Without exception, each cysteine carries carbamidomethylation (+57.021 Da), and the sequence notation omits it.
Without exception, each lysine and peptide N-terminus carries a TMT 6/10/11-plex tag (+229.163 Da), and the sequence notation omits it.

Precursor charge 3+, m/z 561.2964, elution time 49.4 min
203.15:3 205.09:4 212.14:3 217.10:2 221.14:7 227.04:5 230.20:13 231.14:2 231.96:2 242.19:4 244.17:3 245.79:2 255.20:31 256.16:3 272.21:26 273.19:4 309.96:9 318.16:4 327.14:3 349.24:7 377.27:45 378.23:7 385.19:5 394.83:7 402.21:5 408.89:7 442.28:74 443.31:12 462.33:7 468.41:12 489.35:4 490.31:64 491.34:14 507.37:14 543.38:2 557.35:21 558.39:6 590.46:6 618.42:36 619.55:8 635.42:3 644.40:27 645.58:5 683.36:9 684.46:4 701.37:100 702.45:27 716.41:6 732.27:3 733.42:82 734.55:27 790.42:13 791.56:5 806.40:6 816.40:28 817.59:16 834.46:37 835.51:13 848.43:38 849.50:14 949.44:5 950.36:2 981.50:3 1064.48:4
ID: FLQDTFGSDGLPR
Probability correct: 0.99
Chemical formula: C73[13C]4H117N18[15N]O23 | Mass error: -0.0 ppm | Bond coverage: 11 of 12 | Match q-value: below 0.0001 | Source protein: Lysosomal alpha-mannosidase (Man2b1, O09159) | Neutral mass: 1680.867 Da
Ion assignments:
203.15 3 ?
205.09 4 ?
212.14 3 ?
217.10 2 ?
221.14 7 ?
227.04 5 ?
230.20 13 ?
231.14 2 ?
231.96 2 ?
242.19 4 ?
244.17 3 ?
245.79 2 ?
255.20 31 y2-NH3
256.16 3 ?
272.21 26 y2
273.19 4 ?
309.96 9 b3++
318.16 4 ?
327.14 3 ?
349.24 7 a1
377.27 45 b1
378.23 7 b1 isotope
385.19 5 y3
394.83 7 ?
402.21 5 ?
408.89 7 ?
442.28 74 y4
443.31 12 y4 isotope
462.33 7 a2
468.41 12 ?
489.35 4 ?
490.31 64 b2
491.34 14 ?
507.37 14 ?
543.38 2 ?
557.35 21 y5
558.39 6 y5 isotope
590.46 6 a3
618.42 36 b3
619.55 8 b3 isotope
635.42 3 ?
644.40 27 y6
645.58 5 y6 isotope
683.36 9 y7-H2O
684.46 4 y7-H2O isotope
701.37 100 y7
702.45 27 y7 isotope
716.41 6 b4-NH3
732.27 3 ?
733.42 82 b4
734.55 27 b4 isotope
790.42 13 ?
791.56 5 ?
806.40 6 ?
816.40 28 b5-H2O
817.59 16 b5-H2O isotope
834.46 37 b5
835.51 13 b5 isotope
848.43 38 y8
849.50 14 y8 isotope
949.44 5 y9
950.36 2 y9 isotope
981.50 3 b6
1064.48 4 y10

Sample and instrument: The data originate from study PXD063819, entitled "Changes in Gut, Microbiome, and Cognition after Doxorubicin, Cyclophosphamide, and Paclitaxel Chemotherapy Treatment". Organism: Mus musculus. Cleavage enzyme: trypsin. Instrument for these spectra: Orbitrap Eclipse. MS2 resolution: low (0.5 m/z tolerance).